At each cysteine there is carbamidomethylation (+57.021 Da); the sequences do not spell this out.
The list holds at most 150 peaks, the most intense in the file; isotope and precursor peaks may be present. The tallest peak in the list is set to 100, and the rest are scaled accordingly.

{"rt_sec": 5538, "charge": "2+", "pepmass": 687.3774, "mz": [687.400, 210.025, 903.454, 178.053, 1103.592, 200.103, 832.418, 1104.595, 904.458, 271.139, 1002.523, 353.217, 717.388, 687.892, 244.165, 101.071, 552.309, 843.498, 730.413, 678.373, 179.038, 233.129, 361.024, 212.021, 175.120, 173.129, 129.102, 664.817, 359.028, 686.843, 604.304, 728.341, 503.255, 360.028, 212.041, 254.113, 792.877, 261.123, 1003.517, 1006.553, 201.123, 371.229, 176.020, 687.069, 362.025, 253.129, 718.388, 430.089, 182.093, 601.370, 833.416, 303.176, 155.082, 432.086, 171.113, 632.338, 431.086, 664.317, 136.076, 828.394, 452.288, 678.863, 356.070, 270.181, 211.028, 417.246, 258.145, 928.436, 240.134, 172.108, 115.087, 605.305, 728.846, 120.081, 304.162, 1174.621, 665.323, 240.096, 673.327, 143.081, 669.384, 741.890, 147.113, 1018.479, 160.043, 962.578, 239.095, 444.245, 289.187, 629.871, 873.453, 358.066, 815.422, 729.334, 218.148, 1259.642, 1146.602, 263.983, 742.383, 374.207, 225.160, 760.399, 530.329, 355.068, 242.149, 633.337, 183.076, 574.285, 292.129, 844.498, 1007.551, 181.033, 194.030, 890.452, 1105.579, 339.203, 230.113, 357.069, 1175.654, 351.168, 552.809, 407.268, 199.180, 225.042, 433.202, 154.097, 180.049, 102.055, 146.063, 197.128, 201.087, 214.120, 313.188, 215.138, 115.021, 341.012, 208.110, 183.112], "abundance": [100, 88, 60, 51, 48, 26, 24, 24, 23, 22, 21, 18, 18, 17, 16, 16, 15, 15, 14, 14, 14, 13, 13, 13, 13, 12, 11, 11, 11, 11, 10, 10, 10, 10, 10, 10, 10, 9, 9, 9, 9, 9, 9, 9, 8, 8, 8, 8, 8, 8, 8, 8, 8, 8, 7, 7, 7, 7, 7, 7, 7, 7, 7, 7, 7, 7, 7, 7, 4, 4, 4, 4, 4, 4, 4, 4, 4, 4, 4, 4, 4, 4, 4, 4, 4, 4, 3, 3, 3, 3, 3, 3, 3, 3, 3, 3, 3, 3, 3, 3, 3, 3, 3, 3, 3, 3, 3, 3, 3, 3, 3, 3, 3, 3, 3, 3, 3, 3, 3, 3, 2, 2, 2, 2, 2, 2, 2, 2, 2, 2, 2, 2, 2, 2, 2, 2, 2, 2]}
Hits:
1. QAAPYIEALQAAK (99%)
Mods: none; Formula: C62H100N16O19; Calculated mass: 1372.7351 Da; Error: +3.8 ppm; Matched intensity: 25%; Backbone bonds with an ion: 11 of 12; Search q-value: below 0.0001; Protein: Aminopeptidase (PA4642, Q9HVF0); Position in protein: 82-94; Protein's organism: Pseudomonas aeruginosa; Measured neutral mass: 1372.740 Da; Residues the ladder does not order: Q1-A2
Peak identities: 147.113 (y1), 218.148 (y2), 289.187 (y3), 417.246 (y4), 530.329 (y5), 601.370 (y6), 730.413 (y7), 843.498 (y8), 1006.553 (y9), 1103.592 (y10), 552.309 (y10^2), 200.103 (b2), 271.139 (b3), 129.102 (y1-H2O), 201.123 (y2-NH3), 182.093 (b2-H2O), 183.076 (b2-NH3), 253.129 (b3-H2O), 254.113 (b3-NH3), 351.168 (b4-NH3), 101.071 (a1), 172.108 (a2), 678.373 (precursor-H2O^2), 678.863 (precursor-NH3^2), 240.134 (AAP internal), 313.188 (ALQ internal), 374.207 (PYI internal), 574.285 (PYIEA internal), 102.055 (E immonium), 136.076 (Y immonium), 552.809 (y10^2 iso1), 844.498 (y8 iso1), 1007.551 (y9 iso1), 1104.595 (y10 iso1)
Likely interfering peptide: LGVTVADLTAEQR, 2+, precursor 686.88. Ions: 171.113 (b2), 175.120 (y1), 270.181 (b3), 303.176 (y2), 371.229 (b4), 503.255 (y4), 604.304 (y5), 717.388 (y6), 832.418 (y7), 903.454 (y8), 1002.523 (y9)

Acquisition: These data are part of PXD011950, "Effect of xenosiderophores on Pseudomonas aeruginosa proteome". The sample was prepared from Pseudomonas aeruginosa PAO1. Experimental condition: strain: PAO1; material: cell lysate; medium: iron-starvation medium. The proteins underwent trypsin digestion. The instrument in this experiment was Q Exactive.